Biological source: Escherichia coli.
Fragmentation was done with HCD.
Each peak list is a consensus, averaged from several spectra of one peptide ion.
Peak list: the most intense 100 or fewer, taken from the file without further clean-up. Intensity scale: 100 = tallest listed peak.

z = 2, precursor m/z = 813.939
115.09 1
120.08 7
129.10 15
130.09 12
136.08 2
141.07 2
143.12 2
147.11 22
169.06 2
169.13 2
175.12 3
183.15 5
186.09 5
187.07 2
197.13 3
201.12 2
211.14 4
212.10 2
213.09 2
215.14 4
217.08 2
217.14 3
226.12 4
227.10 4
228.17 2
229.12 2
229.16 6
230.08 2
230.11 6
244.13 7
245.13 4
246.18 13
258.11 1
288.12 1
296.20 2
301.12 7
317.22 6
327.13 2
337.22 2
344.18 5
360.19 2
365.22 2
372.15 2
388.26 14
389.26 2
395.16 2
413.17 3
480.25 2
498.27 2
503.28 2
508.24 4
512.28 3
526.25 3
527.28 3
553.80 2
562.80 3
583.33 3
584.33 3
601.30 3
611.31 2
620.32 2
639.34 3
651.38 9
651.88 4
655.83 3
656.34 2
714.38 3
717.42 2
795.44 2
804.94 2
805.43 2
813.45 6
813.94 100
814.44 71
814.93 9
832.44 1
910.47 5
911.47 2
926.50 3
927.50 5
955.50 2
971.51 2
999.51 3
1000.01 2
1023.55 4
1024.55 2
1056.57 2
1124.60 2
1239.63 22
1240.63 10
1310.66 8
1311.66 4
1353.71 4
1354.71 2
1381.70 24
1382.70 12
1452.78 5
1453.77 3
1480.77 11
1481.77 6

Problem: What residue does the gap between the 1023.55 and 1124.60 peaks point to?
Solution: Gap: 101.05 | Match: threonine (T) | Residue mass: 101.05

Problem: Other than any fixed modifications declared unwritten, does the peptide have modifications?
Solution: Yes, it carries cyclisation to pyroglutamate on E1.

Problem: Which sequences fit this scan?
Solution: E(-18.01)VDSIIRDLTDAAVK
Chance of being right: 0.99

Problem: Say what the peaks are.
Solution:
y1-H2O+	129.10
y1-NH3+	130.09
y1+	147.11
int DA	187.07
int LT-H2O	197.13
int SI	201.12
int LT	215.14
int TD	217.08
y2-H2O+	228.17
int DL	229.12
y2-NH3+	229.16
y2+	246.18
int DAA	258.11
int TDA	288.12
y3+	317.22
y4+	388.26
y4+ isotope	389.26
b4-H2O+	395.16
b4+	413.17
y5+	503.28
b5-H2O+	508.24
b9++	512.28
b5+	526.25
b10-H2O++	553.80
b10++	562.80
b11-H2O++	611.31
b11++	620.32
b6+	639.34
y12++	651.38
y12++ isotope	651.88
b12++	655.83
b12++ isotope	656.34
y7+	717.42
b7+	795.44
precursor-H2O++	804.94
precursor-H2O++ isotope	805.43
precursor++	813.94
precursor++ isotope	814.44
precursor++ 2nd isotope	814.93
y8+	832.44
b8+	910.47
b8+ isotope	911.47
b9+	1023.55
b9+ isotope	1024.55
b10+	1124.60
b11+	1239.63
b11+ isotope	1240.63
b12+	1310.66
b12+ isotope	1311.66
a13+	1353.71
a13+ isotope	1354.71
b13+	1381.70
b13+ isotope	1382.70
a14+	1452.78
a14+ isotope	1453.77
b14+	1480.77
b14+ isotope	1481.77

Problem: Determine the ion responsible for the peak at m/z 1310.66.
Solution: The peak at m/z 1310.66 is assigned to b12+, which represents the first 12 residues (EVDSIIRDLTDA), charge 1+.